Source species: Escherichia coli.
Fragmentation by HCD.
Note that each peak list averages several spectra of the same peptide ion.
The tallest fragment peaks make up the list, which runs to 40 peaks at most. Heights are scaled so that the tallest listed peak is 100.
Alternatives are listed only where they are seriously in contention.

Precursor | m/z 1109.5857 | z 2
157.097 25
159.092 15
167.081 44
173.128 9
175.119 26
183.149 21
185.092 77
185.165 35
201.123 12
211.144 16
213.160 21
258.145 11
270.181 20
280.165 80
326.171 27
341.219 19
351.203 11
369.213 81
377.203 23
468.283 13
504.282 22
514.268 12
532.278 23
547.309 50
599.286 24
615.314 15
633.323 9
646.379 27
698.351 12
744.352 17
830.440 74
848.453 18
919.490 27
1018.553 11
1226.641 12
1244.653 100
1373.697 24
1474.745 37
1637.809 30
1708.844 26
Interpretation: VIPSIAYTEPEVAW[Oxidation]VGLTEK [confident, 99%]
Modified residues: oxidation on W14
Formula: C103H160N22O32
From protein: Dihydrolipoyl dehydrogenase (lpdA, P0A9P0)
Protein positions: 346-365
Order not fixed by the main ion series: V1-I2, P3-I5, P10-E11, G16-L17, T18-K20
Annotated peaks: 157.097 int VG | 159.092 imm W | 167.081 int PS-H2O | 173.128 int SI-CO | 183.149 int IP-CO | 185.092 int PS | 185.165 a2 | 201.123 int SI | 211.144 int IP | 213.160 b2 | 258.145 y2-H2O | 270.181 int VGL | 326.171 int PEV | 369.213 int PSIA | 377.203 y3 | 532.278 int PSIAY | 547.309 y5 | 599.286 int PEVAW[Oxidation] | 633.323 int PSIAYT | 646.379 y6 | 698.351 int PEVAW[Oxidation]V | 830.440 y7-H2O | 848.453 y7 | 919.490 y8 | 1018.553 y9 | 1226.641 y11-H2O | 1244.653 y11 | 1373.697 y12 | 1474.745 y13 | 1637.809 y14 | 1708.844 y15